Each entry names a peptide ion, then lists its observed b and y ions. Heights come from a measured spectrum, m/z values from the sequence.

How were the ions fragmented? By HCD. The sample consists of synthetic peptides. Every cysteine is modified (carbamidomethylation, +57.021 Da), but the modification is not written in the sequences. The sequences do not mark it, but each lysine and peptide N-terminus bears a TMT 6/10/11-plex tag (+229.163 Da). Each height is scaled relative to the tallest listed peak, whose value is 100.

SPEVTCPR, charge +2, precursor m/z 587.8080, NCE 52
175.119: 49 [y1]; 272.172: 40 [y2]; 317.202: 69 [b1]; 432.202: 11 [y3]; 533.250: 8 [y4]; 543.298: 100 [b3]
632.318: 19 [y5]; 642.366: 25 [b4]; 743.414: 6 [b5]; 761.361: 6 [y6]; 858.414: 7 [y7]

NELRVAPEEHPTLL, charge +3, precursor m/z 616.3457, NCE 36
132.102: 2 [y1]; 245.186: 7 [y2]; 344.213: 2 [b1]; 346.234: 1 [y3]; 371.724: 5 [b4²⁺]; 443.286: 11 [y4]
456.777: 4 [b6²⁺]; 473.256: 12 [b2]; 505.303: 2 [b7²⁺]; 569.825: 26 [b8²⁺]; 586.340: 1 [b3]; 634.346: 100 [b9²⁺]
702.875: 62 [b10²⁺]; 912.546: 1 [b6]; 1138.642: 2 [b8]; 1267.684: 10 [b9]

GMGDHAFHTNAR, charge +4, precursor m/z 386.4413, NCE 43
175.119: 52 [y1]; 246.156: 22 [y2]; 287.192: 40 [b1]; 299.656: 6 [y5²⁺]; 360.199: 30 [y3]; 364.173: 27 [b5²⁺]
399.692: 3 [b6²⁺]; 418.232: 25 [b2]; 461.247: 35 [y4]; 475.254: 18 [b3]; 563.263: 3 [y10²⁺]; 590.281: 100 [b4]
592.279: 26 [b9²⁺]; 598.306: 6 [y5]; 727.339: 6 [b5]; 745.374: 2 [y6]; 798.377: 2 [b6]; 816.411: 1 [y7]

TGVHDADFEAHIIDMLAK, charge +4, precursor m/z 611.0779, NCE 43
224.160: 1 [y2²⁺]; 312.687: 19 [b4²⁺]; 331.218: 3 [b1]; 370.200: 41 [b5²⁺]; 376.276: 39 [y1]; 388.239: 22 [b2]
405.719: 18 [b6²⁺]; 447.313: 64 [y2]; 463.232: 100 [b7²⁺]; 470.560: 12 [b11³⁺]; 487.308: 59 [b3]; 536.767: 28 [b8²⁺]
560.397: 25 [y3]; 584.291: 4 [b14³⁺]; 601.288: 62 [b9²⁺]; 624.367: 6 [b4]; 636.807: 40 [b10²⁺]; 691.437: 19 [y4]
705.336: 11 [b11²⁺]; 739.394: 7 [b5]; 761.878: 2 [b12²⁺]; 806.464: 22 [y5]; 810.431: 3 [b6]; 875.934: 3 [b14²⁺]
919.548: 17 [y6]; 925.458: 13 [b7]; 1032.632: 3 [y7]; 1072.526: 2 [b8]; 1201.569: 8 [b9]; 1272.606: 11 [b10]

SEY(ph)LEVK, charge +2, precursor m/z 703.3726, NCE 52
317.202: 61 [b1]; 376.276: 56 [y1]; 446.245: 100 [b2]; 475.344: 22 [y2]; 604.387: 8 [y3]; 689.274: 27 [b3]
717.471: 2 [y4]; 802.359: 7 [b4]; 931.401: 4 [b5]

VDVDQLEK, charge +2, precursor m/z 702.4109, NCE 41
329.239: 27 [b1]; 376.276: 40 [y1]; 444.266: 100 [b2]; 505.318: 26 [y2]; 543.334: 12 [b3]; 618.402: 15 [y3]
658.361: 80 [b4]; 746.461: 19 [y4]; 786.419: 32 [b5]; 861.488: 8 [y5]; 899.504: 10 [b6]; 960.556: 7 [y6]
1028.546: 7 [b7]; 1075.583: 8 [y7]

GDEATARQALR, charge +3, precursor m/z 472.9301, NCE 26
175.119: 53 [y1]; 244.153: 2 [y4²⁺]; 287.192: 1 [b1]; 288.203: 3 [y2]; 322.204: 2 [y5²⁺]; 357.722: 4 [y6²⁺]
359.240: 6 [y3]; 402.219: 51 [b2]; 408.246: 2 [y7²⁺]; 443.764: 87 [y8²⁺]; 465.746: 17 [b7²⁺]; 487.299: 18 [y4]
508.286: 99 [y9²⁺]; 529.775: 7 [b8²⁺]; 531.261: 52 [b3]; 565.294: 38 [b9²⁺]; 565.799: 19 [y10²⁺]; 602.298: 20 [b4]
621.836: 100 [b10²⁺]; 703.346: 9 [b5]; 774.383: 3 [b6]

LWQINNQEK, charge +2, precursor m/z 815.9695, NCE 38
343.254: 100 [b1]; 376.276: 52 [y1]; 505.318: 19 [y2]; 529.334: 34 [b2]; 633.377: 11 [y3]; 657.392: 47 [b3]
747.420: 12 [y4]; 770.476: 13 [b4]; 861.463: 21 [y5]; 884.519: 8 [b5]; 974.547: 12 [y6]; 998.562: 5 [b6]
1102.605: 7 [y7]; 1126.621: 4 [b7]; 1255.663: 3 [b8]; 1288.685: 9 [y8]

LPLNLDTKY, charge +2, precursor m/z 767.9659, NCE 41
343.254: 100 [b1]; 440.307: 9 [b2]; 539.339: 27 [y2]; 553.391: 9 [b3]; 640.387: 76 [y3]; 667.434: 15 [b4]
755.414: 33 [y4]; 780.518: 5 [b5]; 868.498: 20 [y5]; 895.545: 18 [b6]; 982.541: 24 [y6]; 996.593: 4 [b7]
1095.625: 11 [y7]; 1192.677: 60 [y8]

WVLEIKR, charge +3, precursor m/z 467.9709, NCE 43
175.119: 100 [y1]; 266.692: 3 [y2²⁺]; 323.234: 31 [y3²⁺]; 416.250: 68 [b1]; 444.297: 10 [y5²⁺]; 493.832: 19 [y6²⁺]
515.318: 73 [b2]; 532.377: 4 [y2]; 614.397: 13 [b6²⁺]; 628.402: 40 [b3]; 645.461: 6 [y3]; 757.445: 42 [b4]
774.503: 6 [y4]; 887.588: 11 [y5]; 986.656: 10 [y6]

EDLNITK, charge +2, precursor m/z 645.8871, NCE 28
359.213: 30 [b1]; 376.276: 38 [y1]; 474.240: 100 [b2]; 477.323: 44 [y2]; 587.324: 21 [b3]; 590.407: 20 [y3]
701.367: 29 [b4]; 704.450: 30 [y4]; 814.451: 30 [b5]; 817.534: 60 [y5]; 915.498: 13 [b6]; 932.561: 22 [y6]

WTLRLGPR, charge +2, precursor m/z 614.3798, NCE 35
175.119: 100 [y1]; 272.172: 25 [y2]; 329.193: 48 [y3]; 393.745: 54 [b4²⁺]; 406.759: 11 [y7²⁺]; 416.250: 92 [b1]
442.277: 66 [y4]; 478.798: 11 [b6²⁺]; 517.297: 93 [b2]; 630.381: 52 [b3]; 711.462: 13 [y6]; 786.482: 36 [b4]
812.510: 33 [y7]